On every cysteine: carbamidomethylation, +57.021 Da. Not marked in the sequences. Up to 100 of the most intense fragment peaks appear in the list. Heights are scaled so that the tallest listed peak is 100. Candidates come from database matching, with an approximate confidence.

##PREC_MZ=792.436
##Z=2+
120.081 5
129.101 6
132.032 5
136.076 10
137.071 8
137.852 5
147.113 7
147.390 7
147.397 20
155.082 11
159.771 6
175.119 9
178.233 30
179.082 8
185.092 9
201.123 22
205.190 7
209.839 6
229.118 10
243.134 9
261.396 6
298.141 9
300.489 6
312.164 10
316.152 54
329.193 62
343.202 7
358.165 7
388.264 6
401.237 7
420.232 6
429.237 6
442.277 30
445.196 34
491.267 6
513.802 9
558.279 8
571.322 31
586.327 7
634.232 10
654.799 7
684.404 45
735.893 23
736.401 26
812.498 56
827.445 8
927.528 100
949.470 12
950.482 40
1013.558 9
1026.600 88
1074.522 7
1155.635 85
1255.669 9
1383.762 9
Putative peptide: ISDIEVDKIEIPGR
Confidence: very strong
Calculated monoisotopic mass: 1582.8566 Da; Intensity explained: 74%; Cleavages seen: 12 of 13; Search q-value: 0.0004; Taxon: Trichoplusia ni; Neutral mass: 1582.857 Da
Peak assignments:
y1: 175.119
y3: 329.193
y4: 442.277
y5: 571.322
y6: 684.404
y7: 812.498
y8: 927.528
y9: 1026.600
y9^2: 513.802
y10: 1155.635
y12: 1383.762
y13^2: 735.893
b2: 201.123
b3: 316.152
b4: 429.237
b5: 558.279
b9: 1013.558
b11: 1255.669
y3-NH3: 312.164
b3-H2O: 298.141
a4: 401.237
int. PG: 155.082
int. DI: 229.118
int. IE: 243.134
int. SDIE: 445.196
y13^2 13C: 736.401

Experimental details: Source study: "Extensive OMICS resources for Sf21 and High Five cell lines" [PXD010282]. Species in the dataset: Spodoptera frugiperda and Trichoplusia ni. Sample details: strain: High Five; material: cells; extract: tryptic peptides, high pH reversed-phase prefractionated; method: MaxQuant Andromeda peak list, HCD FTMS. The protease used was trypsin. The peak lists were processed by MaxQuant, which moves fragments of known charge to their 1+ m/z.